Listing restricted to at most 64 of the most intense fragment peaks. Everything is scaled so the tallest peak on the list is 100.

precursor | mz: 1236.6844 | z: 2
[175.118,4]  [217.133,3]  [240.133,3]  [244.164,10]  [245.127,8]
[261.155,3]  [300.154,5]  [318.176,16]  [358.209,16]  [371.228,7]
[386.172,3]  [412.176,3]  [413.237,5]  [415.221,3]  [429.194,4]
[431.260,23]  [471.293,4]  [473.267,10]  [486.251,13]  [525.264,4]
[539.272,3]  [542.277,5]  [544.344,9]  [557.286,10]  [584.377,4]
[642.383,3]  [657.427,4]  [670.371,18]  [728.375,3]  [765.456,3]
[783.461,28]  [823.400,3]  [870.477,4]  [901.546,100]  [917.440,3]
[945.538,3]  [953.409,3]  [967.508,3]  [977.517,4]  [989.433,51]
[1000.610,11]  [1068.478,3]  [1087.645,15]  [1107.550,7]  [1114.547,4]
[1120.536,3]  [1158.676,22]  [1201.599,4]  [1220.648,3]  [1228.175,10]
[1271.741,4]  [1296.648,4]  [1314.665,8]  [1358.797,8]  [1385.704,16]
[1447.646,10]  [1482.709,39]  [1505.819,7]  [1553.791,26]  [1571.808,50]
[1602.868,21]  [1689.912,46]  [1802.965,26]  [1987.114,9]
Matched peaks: 261.155 = y2, 318.176 = y3, 431.260 = y4, 544.344 = y5, 657.427 = y6, 901.546 = y8, 1000.610 = y9, 1087.645 = y10, 1158.676 = y11, 1271.741 = y12, 1358.797 = y13, 1602.868 = y15, 1689.912 = y16, 1802.965 = y17, 1987.114 = y19, 371.228 = b3, 486.251 = b4, 557.286 = b5, 670.371 = b6, 783.461 = b7, 870.477 = b8, 1114.547 = b10, 1201.599 = b11, 1314.665 = b12, 1385.704 = b13, 1571.808 = b15, 240.133 = b2-H2O, 539.272 = b5-H2O, 765.456 = b7-H2O, 967.508 = b9-H2O, 1296.648 = b12-H2O, 728.375 = b14-NH3^2+, 1553.791 = b15-H2O, 642.383 = a6, 1228.175 = p-NH3^2+, 217.133 = int PF-CO, 245.127 = int PF, 300.154 = int LDA, 358.209 = int PFL, 413.237 = int LDAL, 429.194 = int ELDA, 471.293 = int PFLI, 584.377 = int PFLIL
Candidate sequences:
1) KELDALLSDESLASVPFLILGNK (99%)
Modified residues: none
Molecular formula: C112H186N26O36
Calculated mass: 2471.3523 Da
Cleavages seen: 17 of 22
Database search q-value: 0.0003
From protein: Small COPII coat GTPase SAR1A (SAR1A, O04834)
Taxon: Arabidopsis thaliana
Neutral mass: 2471.354 Da
Stretches of unproven order: K1-L3, D9-E10, P16-F17, N22-K23

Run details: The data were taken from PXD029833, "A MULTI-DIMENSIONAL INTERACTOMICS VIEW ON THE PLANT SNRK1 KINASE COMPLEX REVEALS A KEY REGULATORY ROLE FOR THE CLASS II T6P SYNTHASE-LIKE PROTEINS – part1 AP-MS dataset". Source organism: Arabidopsis thaliana. Digestion enzyme: trypsin.